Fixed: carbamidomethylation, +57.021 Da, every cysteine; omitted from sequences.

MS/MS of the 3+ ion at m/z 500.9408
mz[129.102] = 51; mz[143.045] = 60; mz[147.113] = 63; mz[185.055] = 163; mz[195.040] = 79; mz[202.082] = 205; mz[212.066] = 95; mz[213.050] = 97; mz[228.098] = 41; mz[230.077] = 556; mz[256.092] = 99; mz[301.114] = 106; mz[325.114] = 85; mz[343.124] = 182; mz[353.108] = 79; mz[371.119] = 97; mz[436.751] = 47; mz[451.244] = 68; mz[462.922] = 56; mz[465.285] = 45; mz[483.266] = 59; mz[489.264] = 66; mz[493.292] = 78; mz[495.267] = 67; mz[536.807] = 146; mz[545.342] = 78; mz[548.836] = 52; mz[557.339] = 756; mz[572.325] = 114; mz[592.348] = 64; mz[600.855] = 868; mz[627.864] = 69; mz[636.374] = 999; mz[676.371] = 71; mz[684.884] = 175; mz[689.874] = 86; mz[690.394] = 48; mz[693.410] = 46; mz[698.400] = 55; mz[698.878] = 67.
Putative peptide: DNASLARLDLERK (99%)
PTMs: none
Chemical formula: C62H109N21O22
Calculated monoisotopic mass: 1499.8056 Da
Bond coverage: 5 of 12
Protein: Vimentin (VIM, P08670)
Taxon: Homo sapiens
Measured neutral mass: 1499.801 Da
Residues whose order the peaks leave open: D1-N2, L5-D9, L10-R12
Assignments:
mz[129.102] = 51 [y1-H2O]; mz[143.045] = 60 [?]; mz[147.113] = 63 [y1]; mz[185.055] = 163 [?]; mz[195.040] = 79 [?]; mz[202.082] = 205 [a2]; mz[212.066] = 95 [b2-H2O]; mz[213.050] = 97 [b2-NH3]; mz[228.098] = 41 [?]; mz[230.077] = 556 [b2]; mz[256.092] = 99 [?]; mz[301.114] = 106 [b3]; mz[325.114] = 85 [?]; mz[343.124] = 182 [?]; mz[353.108] = 79 [?]; mz[371.119] = 97 [b4-NH3]; mz[436.751] = 47 [?]; mz[451.244] = 68 [?]; mz[462.922] = 56 [?]; mz[465.285] = 45 [?]; mz[483.266] = 59 [?]; mz[489.264] = 66 [?]; mz[493.292] = 78 [?]; mz[495.267] = 67 [prec-NH3³⁺]; mz[536.807] = 146 [?]; mz[545.342] = 78 [y4]; mz[548.836] = 52 [?]; mz[557.339] = 756 [y9²⁺]; mz[572.325] = 114 [?]; mz[592.348] = 64 [y10-NH3²⁺]; mz[600.855] = 868 [y10²⁺]; mz[627.864] = 69 [y11-NH3²⁺]; mz[636.374] = 999 [y11²⁺]; mz[676.371] = 71 [?]; mz[684.884] = 175 [y12-NH3²⁺]; mz[689.874] = 86 [?]; mz[690.394] = 48 [?]; mz[693.410] = 46 [?]; mz[698.400] = 55 [?]; mz[698.878] = 67 [?].

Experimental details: The sample analysed here came from Homo sapiens. Dissociation method: HCD.